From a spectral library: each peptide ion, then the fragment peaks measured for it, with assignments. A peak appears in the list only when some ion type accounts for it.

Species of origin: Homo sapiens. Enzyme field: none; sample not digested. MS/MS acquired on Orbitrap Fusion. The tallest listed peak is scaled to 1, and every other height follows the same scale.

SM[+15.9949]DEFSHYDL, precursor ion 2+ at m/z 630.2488
110.071   0.049 [Imm-H]
120.080   0.014 [Imm-F]
132.101   0.011 [y_1]
136.075   0.024 [Imm-Y]
171.076   0.022 [b_2-64]
235.074   0.027 [b_2]
247.129   0.012 [y_2]
350.102   0.016 [b_3]
479.145   0.011 [b_4]
503.189   0.012 [internal SHYD]
547.252   0.012 [y_4]
598.251   0.014 [precursor-64(2+)]
621.244   0.014 [precursor-18(2+)]
634.283   0.013 [y_5]
781.353   0.022 [y_6]
910.395   0.010 [y_7]
1025.420   0.108 [y_8]
1259.489   1.000 [precursor]
Confidence: 99%

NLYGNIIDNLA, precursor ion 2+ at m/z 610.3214
86.094   0.628 [Imm-L/I]
87.055   0.050 [a_1]
136.076   0.264 [Imm-Y]
200.139   0.352 [a_2]
228.134   0.245 [b_2]
335.135   0.252 [internal YGN]
343.162   0.168 [internal IDN]
391.197   0.149 [b_3]
545.294   0.149 [y_5]
562.260   0.180 [b_5]
675.344   0.605 [b_6]
771.406   0.215 [b_7-17]
788.436   0.262 [b_7]
903.456   0.317 [b_8]
1000.477   0.187 [b_9-17]
1017.496   0.938 [b_9]
1130.582   1.000 [b_10]
1219.632   0.594 [precursor]
Confidence: 99%